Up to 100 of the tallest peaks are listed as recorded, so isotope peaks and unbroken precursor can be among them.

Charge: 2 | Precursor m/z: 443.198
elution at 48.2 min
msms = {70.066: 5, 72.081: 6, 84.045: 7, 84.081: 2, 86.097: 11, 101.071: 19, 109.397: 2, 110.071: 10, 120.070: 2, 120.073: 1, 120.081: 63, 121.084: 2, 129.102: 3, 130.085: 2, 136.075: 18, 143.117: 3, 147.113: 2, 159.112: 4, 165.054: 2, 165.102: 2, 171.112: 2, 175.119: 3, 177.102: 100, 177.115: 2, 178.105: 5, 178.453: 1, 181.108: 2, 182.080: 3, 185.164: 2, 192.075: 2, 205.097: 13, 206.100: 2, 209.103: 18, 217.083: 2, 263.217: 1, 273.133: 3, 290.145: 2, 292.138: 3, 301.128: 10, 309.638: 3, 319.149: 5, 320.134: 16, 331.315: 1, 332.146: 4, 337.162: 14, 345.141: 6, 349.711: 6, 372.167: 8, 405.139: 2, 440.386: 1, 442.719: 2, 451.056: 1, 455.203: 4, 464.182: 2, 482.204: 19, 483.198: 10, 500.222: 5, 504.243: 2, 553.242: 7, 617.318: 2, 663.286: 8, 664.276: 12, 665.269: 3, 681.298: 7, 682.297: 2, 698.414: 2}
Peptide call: GFQAHYY (secure, 98%)
Modifications: none
Molecular formula: C43H52N10O11
Explained intensity: 71%
Bonds covered: 5 of 6
Protein: Scavenger receptor cysteine-rich domain-containing protein DMBT1 (Dmbt1, Q60997)
Measured neutral mass: 884.381 Da
Peak assignments: 182.080 -> y1+, 345.141 -> y2+, 482.204 -> y3+, 553.242 -> y4+, 681.298 -> y5+, 205.097 -> b2+, 664.276 -> y5-NH3+, 177.102 -> a2+, 181.108 -> internal AH-CO, 209.103 -> internal AH, 273.133 -> internal HY-CO, 301.128 -> internal HY, 337.162 -> internal QAH, 372.167 -> internal AHY, 500.222 -> internal QAHY, 84.045 -> immonium Q-NH3, 101.071 -> immonium Q, 110.071 -> immonium H, 120.081 -> immonium F, 136.075 -> immonium Y, 121.084 -> immonium F iso1, 178.105 -> a2+ iso1, 206.100 -> b2+ iso1, 682.297 -> y5+ iso1

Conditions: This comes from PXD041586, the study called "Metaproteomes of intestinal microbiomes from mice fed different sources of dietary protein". Recorded for this sample: strain: C57BL/6J; material: feces; treatment: 20% casein protein diet. The sample was digested using trypsin. MS/MS on Q Exactive HF, fragmentation by HCD.